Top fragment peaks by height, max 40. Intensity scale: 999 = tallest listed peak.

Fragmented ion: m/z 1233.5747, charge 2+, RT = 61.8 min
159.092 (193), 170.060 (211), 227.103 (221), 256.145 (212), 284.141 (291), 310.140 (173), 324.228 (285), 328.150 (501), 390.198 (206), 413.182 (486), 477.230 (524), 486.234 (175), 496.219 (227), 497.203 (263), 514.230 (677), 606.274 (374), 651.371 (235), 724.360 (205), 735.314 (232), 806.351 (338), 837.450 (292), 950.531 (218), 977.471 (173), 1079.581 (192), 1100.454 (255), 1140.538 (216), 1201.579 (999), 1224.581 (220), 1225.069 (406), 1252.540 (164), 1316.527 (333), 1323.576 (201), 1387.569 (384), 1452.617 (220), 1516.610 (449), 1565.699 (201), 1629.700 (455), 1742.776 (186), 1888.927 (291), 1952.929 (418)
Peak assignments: 159.092 immonium W, 227.103 PE internal, 256.145 a2, 284.141 b2, 310.140 PET-H2O internal, 324.228 PLL internal, 328.150 PET internal, 390.198 y3, 413.182 b3, 477.230 y4, 486.234 a4, 496.219 b4-H2O, 514.230 b4, 606.274 y5, 651.371 PETPLL internal, 724.360 b6, 735.314 y6, 806.351 y7, 837.450 b7, 950.531 b8, 1079.581 b9, 1100.454 y9, 1140.538 y20²⁺, 1201.579 p-CH4SO²⁺, 1224.581 p-H2O²⁺, 1225.069 p-NH3²⁺, 1252.540 y11-CH4SO, 1316.527 y11, 1323.576 y12-CH4SO, 1387.569 y12, 1452.617 y13-CH4SO, 1516.610 y13, 1565.699 y14-CH4SO, 1629.700 y14, 1742.776 y15, 1888.927 y17-CH4SO, 1952.929 y17
ID: WPETPLLLEASEFM(ox)AEESNEK
Posterior probability: 0.99
Formula: C109H164N24O39S; Monoisotopic mass: 2465.1308 Da; Bonds covered: 15 of 20; From protein: UDP-glucose:glycoprotein glucosyltransferase 2 (UGGT2, Q9NYU1); Location: 43-63; Order not fixed by the main ion series: P5-L6, S11-E12, F13-M14, N19-K21

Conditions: The sample derives from Homo sapiens. The peptides come from proteins digested with trypsin. MS2 fragmentation method: HCD.